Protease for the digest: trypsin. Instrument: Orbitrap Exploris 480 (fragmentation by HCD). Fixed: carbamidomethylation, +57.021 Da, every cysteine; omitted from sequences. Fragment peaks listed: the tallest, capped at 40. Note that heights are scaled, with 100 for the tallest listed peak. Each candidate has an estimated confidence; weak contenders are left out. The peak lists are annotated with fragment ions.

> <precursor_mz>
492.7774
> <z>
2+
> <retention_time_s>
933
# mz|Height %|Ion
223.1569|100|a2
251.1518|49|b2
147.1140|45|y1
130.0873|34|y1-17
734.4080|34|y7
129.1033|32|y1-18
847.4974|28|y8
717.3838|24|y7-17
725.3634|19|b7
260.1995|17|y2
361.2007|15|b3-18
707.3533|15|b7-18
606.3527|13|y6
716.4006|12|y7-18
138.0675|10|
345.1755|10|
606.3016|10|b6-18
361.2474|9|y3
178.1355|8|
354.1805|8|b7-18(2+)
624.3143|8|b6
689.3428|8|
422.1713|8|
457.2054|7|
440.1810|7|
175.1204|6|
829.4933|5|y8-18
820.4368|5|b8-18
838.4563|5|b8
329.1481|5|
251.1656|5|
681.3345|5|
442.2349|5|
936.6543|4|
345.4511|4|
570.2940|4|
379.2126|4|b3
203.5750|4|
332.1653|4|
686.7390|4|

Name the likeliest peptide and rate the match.
1) HIQSGTTLK, confident, 99%

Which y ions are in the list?
y1, y2, y3, y6, y7 and y8.

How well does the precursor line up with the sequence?
A theoretical m/z of 492.7773 puts the error at +0.3 ppm.

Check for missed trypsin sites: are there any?
No, none.

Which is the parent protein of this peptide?
Titin isoform X1 (LOC113495447, A0A7E5VNR1), residues 3852 to 3860.